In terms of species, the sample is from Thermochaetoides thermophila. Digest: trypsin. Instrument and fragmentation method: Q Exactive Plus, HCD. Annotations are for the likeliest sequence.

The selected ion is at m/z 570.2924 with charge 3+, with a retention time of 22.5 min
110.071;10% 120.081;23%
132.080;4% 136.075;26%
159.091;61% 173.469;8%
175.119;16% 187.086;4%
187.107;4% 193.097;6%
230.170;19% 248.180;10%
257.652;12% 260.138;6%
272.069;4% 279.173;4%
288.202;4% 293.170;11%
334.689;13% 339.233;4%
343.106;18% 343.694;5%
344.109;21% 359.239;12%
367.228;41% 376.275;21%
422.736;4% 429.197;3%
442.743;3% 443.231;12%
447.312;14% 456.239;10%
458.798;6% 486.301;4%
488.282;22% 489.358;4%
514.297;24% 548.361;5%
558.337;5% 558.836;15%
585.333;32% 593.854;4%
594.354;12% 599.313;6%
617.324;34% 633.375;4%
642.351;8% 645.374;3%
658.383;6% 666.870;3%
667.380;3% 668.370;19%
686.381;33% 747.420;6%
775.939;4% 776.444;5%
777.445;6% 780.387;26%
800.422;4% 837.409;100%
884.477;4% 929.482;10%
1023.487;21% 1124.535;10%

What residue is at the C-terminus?
Arginine, R.

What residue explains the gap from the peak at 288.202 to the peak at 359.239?
The gap is 71.037, which matches alanine (A), residue mass 71.037.

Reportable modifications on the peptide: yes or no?
Yes, it is modified: a TMT 6/10/11-plex tag on the N-terminus.

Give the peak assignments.
175.119 y1 +R, 288.202 y2 +L, 359.239 y3 +A, 488.282 y4 +E, 617.324 y5 +E, 780.387 y6 +Y, 837.409 y7 +G, 1023.487 y8 +W, 1124.535 y9 +T, 367.228 b1 +[+229.1629]-H, 514.297 b2 +F, 257.652 b2++, 585.333 b3 +A, 293.170 b3++, 686.381 b4 +T, 343.694 b4++, 929.482 b6 +WG, 599.313 y5-H2O, 668.370 b4-H2O, 334.689 b4-H2O++, 456.239 b6-H2O++, 339.233 a1, 486.301 a2, 658.383 a4, 110.071 Imm-H, 120.081 Imm-F, 136.075 Imm-Y, 159.091 Imm-W, 230.170 intact tag

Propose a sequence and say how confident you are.
[+229.1629]-HFATWGYEEALR - firm

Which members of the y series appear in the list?
y1, y2, y3, y4, y5, y6, y7, y8 and y9.

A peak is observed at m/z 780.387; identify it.
The ion y6 gives the peak at m/z 780.387; it corresponds to the last 6 residues (YEEALR), charge 1+.